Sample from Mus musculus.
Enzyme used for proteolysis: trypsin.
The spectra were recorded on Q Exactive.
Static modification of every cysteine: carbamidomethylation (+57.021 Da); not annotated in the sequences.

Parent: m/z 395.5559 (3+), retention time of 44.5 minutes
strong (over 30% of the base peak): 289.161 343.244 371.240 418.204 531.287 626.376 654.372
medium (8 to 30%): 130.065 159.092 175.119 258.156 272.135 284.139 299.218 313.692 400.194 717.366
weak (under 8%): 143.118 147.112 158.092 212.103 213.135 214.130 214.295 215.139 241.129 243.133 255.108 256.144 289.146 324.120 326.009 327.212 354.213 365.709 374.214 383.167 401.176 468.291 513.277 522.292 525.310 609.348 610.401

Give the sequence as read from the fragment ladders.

Neutral mass 1183.646 Da (precursor m/z 395.5559, 3+).

y series, read from the C-terminus, starting from water plus a proton (19.018):
y1 175.119: +156.101 = R
y2 289.161: +114.042 = N
y3 418.204: +129.043 = E
y4 531.287: +113.083 = L/I
y5 717.366: +186.079 = W
Subtract the last y ion from the whole peptide (MH+): 467.29 = residues not identified by this step

b ladder as read from the N-terminus, with a proton (1.007) as the base:
b2 258.156: +257.149 = a mass that would fit E + K, or R + T
b3 371.240: +113.084 = L/I
b4 468.291: +97.051 = P
b5 654.372: +186.081 = W

Together the steps give {257.149}LPWLENR, with each open stretch written as its mass. Leu and Ile weigh the same, so both are written L.

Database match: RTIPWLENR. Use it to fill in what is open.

RT weighs 257.149, for the gap of 257.149.
Its calculated mass is 1183.646 Da, and the precursor gives 1183.646.

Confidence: confident
Peaks accounted for:
  158.092 y1-NH3
  159.092 immonium W
  175.119 y1
  215.139 int TI
  241.129 b2-NH3
  243.133 int LE
  256.144 int PW-CO
  258.156 b2
  272.135 y2-NH3
  284.139 int PW
  289.161 y2
  343.244 a3
  354.213 b3-NH3
  371.240 b3
  400.194 y3-H2O
  401.176 y3-NH3
  418.204 y3
  468.291 b4
  513.277 y4-H2O
  531.287 y4
  626.376 a5
  654.372 b5
  717.366 y5